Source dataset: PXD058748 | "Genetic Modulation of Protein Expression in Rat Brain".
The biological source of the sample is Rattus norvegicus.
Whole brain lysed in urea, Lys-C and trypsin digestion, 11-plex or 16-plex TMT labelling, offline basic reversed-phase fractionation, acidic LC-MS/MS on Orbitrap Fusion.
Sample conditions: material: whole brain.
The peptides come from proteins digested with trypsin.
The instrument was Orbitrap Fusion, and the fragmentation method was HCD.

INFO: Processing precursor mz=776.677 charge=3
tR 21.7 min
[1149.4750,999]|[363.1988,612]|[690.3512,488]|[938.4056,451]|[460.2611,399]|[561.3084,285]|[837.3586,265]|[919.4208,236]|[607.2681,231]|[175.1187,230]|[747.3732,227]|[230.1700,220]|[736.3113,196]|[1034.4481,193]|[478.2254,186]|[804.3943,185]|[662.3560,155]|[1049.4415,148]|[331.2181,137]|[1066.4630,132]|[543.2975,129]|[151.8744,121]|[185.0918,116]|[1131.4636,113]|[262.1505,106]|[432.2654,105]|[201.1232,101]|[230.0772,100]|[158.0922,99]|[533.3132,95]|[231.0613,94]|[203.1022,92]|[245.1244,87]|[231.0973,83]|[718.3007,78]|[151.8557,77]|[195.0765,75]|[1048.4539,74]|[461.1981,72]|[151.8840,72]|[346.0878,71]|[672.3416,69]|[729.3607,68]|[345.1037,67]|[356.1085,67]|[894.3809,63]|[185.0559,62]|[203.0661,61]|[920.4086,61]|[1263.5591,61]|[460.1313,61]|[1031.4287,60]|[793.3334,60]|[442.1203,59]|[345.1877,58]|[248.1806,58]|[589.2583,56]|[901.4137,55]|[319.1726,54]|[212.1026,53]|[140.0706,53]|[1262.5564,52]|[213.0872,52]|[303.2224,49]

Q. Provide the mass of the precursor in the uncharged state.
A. 2327.009 Da = 3 × (m/z − 1.00728).

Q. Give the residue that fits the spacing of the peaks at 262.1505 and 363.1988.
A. Spacing 101.0483 -> threonine (T), residue mass 101.0477.

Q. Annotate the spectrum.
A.
m/z 158.0922: y(1)-NH3
m/z 175.1187: y(1)
m/z 185.0918: int. TT-H2O
m/z 203.0661: int. DD-CO
m/z 203.1022: int. TT
m/z 213.0872: int. ET-H2O
m/z 230.0772: int. GGD
m/z 230.1700: cleaved tag
m/z 231.0613: int. DD
m/z 231.0973: int. ET
m/z 245.1244: y(2)-NH3
m/z 262.1505: y(2)
m/z 303.2224: a(1)
m/z 331.2181: b(1)
m/z 345.1037: int. GGDD
m/z 345.1877: y(3)-H2O
m/z 346.0878: int. DDD
m/z 363.1988: y(3)
m/z 432.2654: a(2)
m/z 460.2611: b(2)
m/z 461.1981: y(4)-NH3
m/z 478.2254: y(4)
m/z 533.3132: a(3)
m/z 543.2975: b(3)-H2O
m/z 561.3084: b(3)
m/z 589.2583: y(5)-H2O
m/z 607.2681: y(5)
m/z 662.3560: a(4)
m/z 672.3416: b(4)-H2O
m/z 690.3512: b(4)
m/z 718.3007: y(6)-H2O
m/z 729.3607: b(5)-H2O
m/z 736.3113: y(6)
m/z 747.3732: b(5)
m/z 804.3943: b(6)
m/z 837.3586: y(7)
m/z 901.4137: b(7)-H2O
m/z 919.4208: b(7)
m/z 938.4056: y(8)
m/z 1034.4481: b(8)
m/z 1048.4539: y(9)-H2O
m/z 1049.4415: y(9)-NH3
m/z 1066.4630: y(9)
m/z 1131.4636: b(9)-H2O
m/z 1149.4750: b(9)
m/z 1262.5564: b(10)
m/z 1263.5591: b(10) isotope

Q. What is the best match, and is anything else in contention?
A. [+229.1629]-TETEGGDDDLQTTEEDTSR
Posterior probability: 99%
Lower-ranked matches: nothing close

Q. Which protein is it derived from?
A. Sprouty-related protein with EVH-1 domain 1 (Spred1, A6HP93), residues 132 to 150.

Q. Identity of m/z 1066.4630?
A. At m/z 1066.4630 the ion is y(9), which denotes the last 9 residues (QTTEEDTSR), charge 1+.

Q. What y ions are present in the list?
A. y1, y2, y3, y4, y5, y6, y7, y8 and y9.